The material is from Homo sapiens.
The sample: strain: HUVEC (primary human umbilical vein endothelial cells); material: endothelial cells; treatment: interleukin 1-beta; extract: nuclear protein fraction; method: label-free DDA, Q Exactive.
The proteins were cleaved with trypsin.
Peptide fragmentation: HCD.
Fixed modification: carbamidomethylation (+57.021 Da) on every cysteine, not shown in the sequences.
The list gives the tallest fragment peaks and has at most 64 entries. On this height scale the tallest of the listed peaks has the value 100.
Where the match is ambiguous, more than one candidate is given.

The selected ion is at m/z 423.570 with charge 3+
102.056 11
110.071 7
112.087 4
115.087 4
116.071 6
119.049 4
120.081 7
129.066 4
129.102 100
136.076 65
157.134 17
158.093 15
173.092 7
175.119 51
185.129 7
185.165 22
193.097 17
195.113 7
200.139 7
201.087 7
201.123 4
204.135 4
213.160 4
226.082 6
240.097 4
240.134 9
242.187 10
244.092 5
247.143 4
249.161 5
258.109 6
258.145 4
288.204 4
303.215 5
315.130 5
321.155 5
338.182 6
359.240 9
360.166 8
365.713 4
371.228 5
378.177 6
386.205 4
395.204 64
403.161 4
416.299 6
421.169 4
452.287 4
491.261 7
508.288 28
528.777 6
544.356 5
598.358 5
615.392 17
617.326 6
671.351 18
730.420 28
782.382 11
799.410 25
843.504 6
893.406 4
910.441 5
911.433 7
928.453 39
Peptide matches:
1. VLKEQYLGYR (confidence 99%)
Modified residues: none | Formula: C59H93N15O16 | Share of listed intensity explained: 58% | Backbone bonds with an ion: 8 of 9 | Protein: Nucleoporin p58/p45 (NUP58, Q9BVL2) | Protein positions: 412-421 | Protein's organism: Homo sapiens | Precursor neutral mass: 1267.688 Da | Order taken from the database: V1-L2
Identified fragments:
* 136.076 = immonium Y
* 395.204 = y3
* 175.119 = y1
* 928.453 = y7
* 508.288 = y4
* 799.410 = y6
* 185.165 = a2
* 671.351 = y5
* 158.093 = y1-NH3
* 102.056 = immonium E
* 782.382 = y6-NH3
* 242.187 = internal-LK
* 240.134 = internal-KE-H2O
* 491.261 = y4-NH3
* 911.433 = y7-NH3
* 528.777 = y8²⁺
* 338.182 = y2
* 378.177 = y3-NH3
* 258.109 = internal-EQ
* 371.228 = internal-LKE
* 598.358 = b5
* 910.441 = y7-H2O
* 321.155 = y2-NH3
* 452.287 = b4-H2O
* 403.161 = internal-EQY-H2O
* 240.097 = internal-EQ-H2O
* 112.087 = immonium R-NH3
* 213.160 = b2
* 421.169 = internal-EQY
* 258.145 = internal-KE
* 386.205 = internal-KEQ